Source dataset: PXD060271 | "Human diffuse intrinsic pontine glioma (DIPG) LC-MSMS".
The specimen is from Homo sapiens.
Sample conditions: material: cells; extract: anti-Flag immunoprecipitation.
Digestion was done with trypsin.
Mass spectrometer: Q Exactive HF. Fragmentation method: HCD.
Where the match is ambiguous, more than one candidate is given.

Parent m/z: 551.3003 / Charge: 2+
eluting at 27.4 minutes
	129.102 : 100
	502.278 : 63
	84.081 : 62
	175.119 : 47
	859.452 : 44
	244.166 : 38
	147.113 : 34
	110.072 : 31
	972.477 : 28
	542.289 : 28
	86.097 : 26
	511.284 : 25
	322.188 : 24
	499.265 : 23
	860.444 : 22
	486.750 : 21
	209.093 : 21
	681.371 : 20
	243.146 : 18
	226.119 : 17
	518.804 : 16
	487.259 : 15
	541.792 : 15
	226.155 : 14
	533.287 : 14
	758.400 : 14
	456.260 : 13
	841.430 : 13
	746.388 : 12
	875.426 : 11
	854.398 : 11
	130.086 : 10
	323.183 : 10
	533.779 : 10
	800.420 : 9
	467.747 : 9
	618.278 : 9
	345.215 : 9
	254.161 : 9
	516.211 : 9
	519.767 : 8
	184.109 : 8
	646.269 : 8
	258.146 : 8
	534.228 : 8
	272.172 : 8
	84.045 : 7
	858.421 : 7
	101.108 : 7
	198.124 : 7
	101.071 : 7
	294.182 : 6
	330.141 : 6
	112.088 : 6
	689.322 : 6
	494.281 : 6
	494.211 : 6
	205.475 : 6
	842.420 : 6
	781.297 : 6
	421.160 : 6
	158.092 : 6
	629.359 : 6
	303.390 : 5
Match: NKTENGLTPK
Conf.: 0.99
PTMs: none
Molecular formula: C46H80N14O17
Share of listed intensity explained: 43%
Backbone bonds with an ion: 7 of 9
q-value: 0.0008
Species: Homo sapiens
Neutral mass: 1100.586 Da
Fragment annotation: {"84.045": "imm(E-H2O)", "84.081": "imm(K-NH3)", "86.097": "imm(L/I)", "101.108": "imm(K)", "129.102": "y1-H2O", "130.086": "y1-NH3", "147.113": "y1", "226.119": "b2-NH3", "226.155": "y2-H2O", "243.146": "b2", "244.166": "y2", "345.215": "y3", "494.281": "y9++", "542.289": "parent-H2O++", "629.359": "y6", "758.400": "y7", "841.430": "y8-H2O", "842.420": "y8-NH3", "858.421": "b8", "859.452": "y8"}